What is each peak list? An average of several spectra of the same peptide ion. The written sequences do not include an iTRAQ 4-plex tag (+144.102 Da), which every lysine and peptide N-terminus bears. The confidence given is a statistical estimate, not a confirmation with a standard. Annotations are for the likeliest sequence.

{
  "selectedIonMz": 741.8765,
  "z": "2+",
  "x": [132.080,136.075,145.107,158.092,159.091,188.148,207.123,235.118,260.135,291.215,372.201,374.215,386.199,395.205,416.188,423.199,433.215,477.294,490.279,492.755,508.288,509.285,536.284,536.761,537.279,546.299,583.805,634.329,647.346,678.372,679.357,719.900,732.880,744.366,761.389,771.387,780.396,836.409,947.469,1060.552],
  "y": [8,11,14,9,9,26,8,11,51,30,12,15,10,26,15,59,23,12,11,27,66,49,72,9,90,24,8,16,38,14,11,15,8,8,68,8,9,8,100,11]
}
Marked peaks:
y4	433.215
y5 +L	546.299
y6 +T	647.346
y7 +N	761.389
y8 +W	947.469
y9 +I	1060.552
b1 +D	260.135
b2 +Y	423.199
b3 +I	536.284
b5 +WN	836.409
y1-NH3	158.092
y4-NH3	416.188
y7-NH3	744.366
a2	395.205
a3	508.288
imm Y	136.075
imm W	159.091
whole tag	145.107
Leading candidate: DYIWNTLNSGR (99%)
PTMs: only the fixed ones | Formula: C63[13C]3H99N18[15N]O20 | Calculated mass: 1481.7385 Da | Share of listed intensity explained: 60%

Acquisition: The sample derives from Plasmodium falciparum. Frag. method: HCD.